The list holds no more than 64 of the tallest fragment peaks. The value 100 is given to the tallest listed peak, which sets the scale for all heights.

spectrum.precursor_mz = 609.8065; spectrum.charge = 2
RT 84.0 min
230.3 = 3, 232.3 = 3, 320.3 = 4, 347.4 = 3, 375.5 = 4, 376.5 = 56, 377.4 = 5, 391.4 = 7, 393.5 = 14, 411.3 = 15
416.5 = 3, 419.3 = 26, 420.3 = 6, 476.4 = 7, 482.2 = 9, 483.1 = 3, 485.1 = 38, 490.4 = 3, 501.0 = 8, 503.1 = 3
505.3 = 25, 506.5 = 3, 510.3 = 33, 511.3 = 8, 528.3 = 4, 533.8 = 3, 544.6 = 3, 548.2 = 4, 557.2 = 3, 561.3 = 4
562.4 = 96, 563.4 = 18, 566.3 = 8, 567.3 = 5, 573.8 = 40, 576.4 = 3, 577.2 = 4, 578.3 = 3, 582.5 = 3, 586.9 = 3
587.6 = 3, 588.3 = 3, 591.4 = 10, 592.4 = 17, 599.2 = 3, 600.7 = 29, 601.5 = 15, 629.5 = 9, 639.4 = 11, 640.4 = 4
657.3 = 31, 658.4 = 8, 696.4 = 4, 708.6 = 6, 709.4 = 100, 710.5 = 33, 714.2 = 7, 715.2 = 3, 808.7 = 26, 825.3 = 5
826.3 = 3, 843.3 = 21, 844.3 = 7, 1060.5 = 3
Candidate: YSC[Carbamidomethyl]VFGEK[TMT6plex]
Match confidence: 0.99
Mods: carbamidomethylation on C3 and a TMT 6/10/11-plex tag on K8
Chemical formula: C52[13C]4H84N11[15N]O16S
Calculated mass: 1217.5954 Da
Mass error: +2.5 ppm
Cleavages seen: 6 of 7
Protein match: Embigin (Emb, P21995)
Residues: 143-150
Taxon: Mus musculus
Neutral mass: 1217.598 Da
Matched peaks:
y1: 376.5
y2: 505.3
y3: 562.4
y4: 709.4
y5: 808.7
y6^2+: 485.1
b3: 411.3
b4: 510.3
b5: 657.3
b7: 843.3
b5-H2O: 639.4
b6-H2O: 696.4
b7-H2O: 825.3
a4: 482.2
p-H2O^2+: 600.7
y1 iso1: 377.4
y2 iso1: 506.5
b4 iso1: 511.3
y3 iso1: 563.4
b5-H2O iso1: 640.4
b5 iso1: 658.4
y4 iso1: 710.5
b7-H2O iso1: 826.3
b7 iso1: 844.3

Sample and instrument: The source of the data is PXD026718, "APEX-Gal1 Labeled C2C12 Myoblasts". This one is from Mus musculus. Conditions of this sample: strain: C2C12; material: myoblast cells; treatment: APEX-galectin-1 proximity labeling; extract: streptavidin enrichment of biotinylated proteins. The proteins were cleaved with trypsin. Acquisition details: instrument Orbitrap Fusion, fragmentation CID. Fragment m/z values are accurate only to about 0.5.